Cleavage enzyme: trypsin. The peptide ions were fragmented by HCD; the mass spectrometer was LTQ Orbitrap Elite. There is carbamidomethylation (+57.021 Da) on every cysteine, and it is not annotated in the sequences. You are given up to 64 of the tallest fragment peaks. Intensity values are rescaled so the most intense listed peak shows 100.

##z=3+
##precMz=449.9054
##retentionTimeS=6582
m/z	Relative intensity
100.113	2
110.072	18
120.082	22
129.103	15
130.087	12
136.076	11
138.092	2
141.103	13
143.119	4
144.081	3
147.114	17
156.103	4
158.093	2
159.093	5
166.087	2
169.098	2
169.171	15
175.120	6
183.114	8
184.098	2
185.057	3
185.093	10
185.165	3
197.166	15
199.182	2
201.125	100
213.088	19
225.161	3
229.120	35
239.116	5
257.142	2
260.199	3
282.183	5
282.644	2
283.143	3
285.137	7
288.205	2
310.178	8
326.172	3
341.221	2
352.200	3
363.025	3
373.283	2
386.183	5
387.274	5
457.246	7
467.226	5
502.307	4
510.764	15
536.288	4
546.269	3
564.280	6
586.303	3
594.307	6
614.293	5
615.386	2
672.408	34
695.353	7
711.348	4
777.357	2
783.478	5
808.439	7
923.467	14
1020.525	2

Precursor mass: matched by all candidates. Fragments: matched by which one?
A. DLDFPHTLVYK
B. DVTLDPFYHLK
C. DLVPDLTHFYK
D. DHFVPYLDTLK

C = DLVPDLTHFYK. Count the b and y ions that match: 3 for A, 2 for B, 10 for C and 2 for D.

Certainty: firm, 99%
Ion assignments:
Imm-H 110.072
Imm-F 120.082
y1-H2O+ 129.103
y1-NH3+ 130.087
Imm-Y 136.076
y1+ 147.114
int(PD-CO) 185.093
a2+ 201.125
int(PD) 213.088
b2+ 229.120
int(TH) 239.116
int(HF-CO) 257.142
int(HF) 285.137
y2+ 310.178
int(PDL) 326.172
int(LTH) 352.200
int(THF) 386.183
y3+ 457.246
int(DLTH) 467.226
y8++ 510.764
int(PDLTH) 564.280
y4+ 594.307
y5+ 695.353
int(PDLTHF) 711.348
y6+ 808.439
y7+ 923.467
y8+ 1020.525